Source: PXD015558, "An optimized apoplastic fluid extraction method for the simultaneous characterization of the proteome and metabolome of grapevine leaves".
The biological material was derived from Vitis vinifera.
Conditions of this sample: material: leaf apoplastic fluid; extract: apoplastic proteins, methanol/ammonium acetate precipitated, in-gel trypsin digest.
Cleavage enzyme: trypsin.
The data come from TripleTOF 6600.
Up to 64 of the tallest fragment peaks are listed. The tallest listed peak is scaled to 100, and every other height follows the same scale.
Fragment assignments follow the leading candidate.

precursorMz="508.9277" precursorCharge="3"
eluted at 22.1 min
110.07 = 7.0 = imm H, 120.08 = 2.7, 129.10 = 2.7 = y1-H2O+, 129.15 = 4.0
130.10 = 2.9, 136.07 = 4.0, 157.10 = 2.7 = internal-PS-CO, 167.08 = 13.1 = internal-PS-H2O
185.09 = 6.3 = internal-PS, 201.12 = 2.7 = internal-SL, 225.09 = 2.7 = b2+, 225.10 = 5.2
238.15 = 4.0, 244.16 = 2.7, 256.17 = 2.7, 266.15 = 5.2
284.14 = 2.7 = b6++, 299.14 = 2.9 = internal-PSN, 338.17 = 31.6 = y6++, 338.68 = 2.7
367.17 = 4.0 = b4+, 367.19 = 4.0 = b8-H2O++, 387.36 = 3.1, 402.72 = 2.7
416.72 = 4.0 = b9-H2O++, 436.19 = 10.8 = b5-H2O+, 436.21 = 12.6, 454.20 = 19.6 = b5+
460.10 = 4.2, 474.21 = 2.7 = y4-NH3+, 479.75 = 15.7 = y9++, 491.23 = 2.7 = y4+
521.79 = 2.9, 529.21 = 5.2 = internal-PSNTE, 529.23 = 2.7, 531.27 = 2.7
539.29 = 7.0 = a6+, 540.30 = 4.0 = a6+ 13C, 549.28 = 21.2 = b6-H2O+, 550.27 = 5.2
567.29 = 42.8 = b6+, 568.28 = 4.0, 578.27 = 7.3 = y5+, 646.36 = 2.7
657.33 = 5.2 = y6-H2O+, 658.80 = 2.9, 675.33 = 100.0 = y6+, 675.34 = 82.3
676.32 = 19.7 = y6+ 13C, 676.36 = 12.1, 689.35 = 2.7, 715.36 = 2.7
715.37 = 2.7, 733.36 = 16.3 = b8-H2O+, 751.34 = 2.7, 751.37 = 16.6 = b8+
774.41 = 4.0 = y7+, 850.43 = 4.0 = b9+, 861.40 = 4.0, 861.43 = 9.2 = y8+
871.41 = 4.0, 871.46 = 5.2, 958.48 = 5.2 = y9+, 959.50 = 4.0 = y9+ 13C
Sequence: HSAASLPSVPSNTEK
Posterior probability: 0.99
Also possible: none
Modifications: none
Formula: C64H105N19O24
Calculated monoisotopic mass: 1523.7580 Da
Error: +2.2 ppm
Intensity explained: 67%
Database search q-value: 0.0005